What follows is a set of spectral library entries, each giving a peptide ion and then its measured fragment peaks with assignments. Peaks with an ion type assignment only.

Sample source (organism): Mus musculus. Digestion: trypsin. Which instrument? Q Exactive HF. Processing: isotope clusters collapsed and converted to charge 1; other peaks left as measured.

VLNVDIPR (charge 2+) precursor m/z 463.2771
1) '175.119','151' <y1>
2) '185.165','477' <a2>
3) '186.124','70' <int NV-CO>
4) '201.124','127' <int DI-CO>
5) '213.160','137' <b2>
6) '214.119','32' <int NV>
7) '228.135','65' <int LN>
8) '229.119','65' <int DI>
9) '255.145','90' <y2-NH3>
10) '272.172','158' <y2>
11) '327.203','77' <b3>
12) '329.147','57' <int NVD>
13) '385.258','367' <y3>
14) '500.284','310' <y4>
15) '599.353','168' <y5>
16) '696.369','76' <y6-NH3>
17) '713.396','999' <y6>
18) '826.481','153' <y7>
P(correct): 99%

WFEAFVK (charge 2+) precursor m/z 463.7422
1) '147.113','257' <y1>
2) '159.092','999' <Imm-W>
3) '246.181','269' <y2>
4) '306.160','263' <a2>
5) '330.144','39' <int FEA-H2O>
6) '348.155','514' <int FEA>
7) '393.249','163' <y3>
8) '447.224','69' <int EAFV>
9) '495.223','119' <int FEAF>
10) '575.319','227' <y5-H2O>
11) '593.329','644' <y5>
12) '740.397','919' <y6>
P(correct): 99%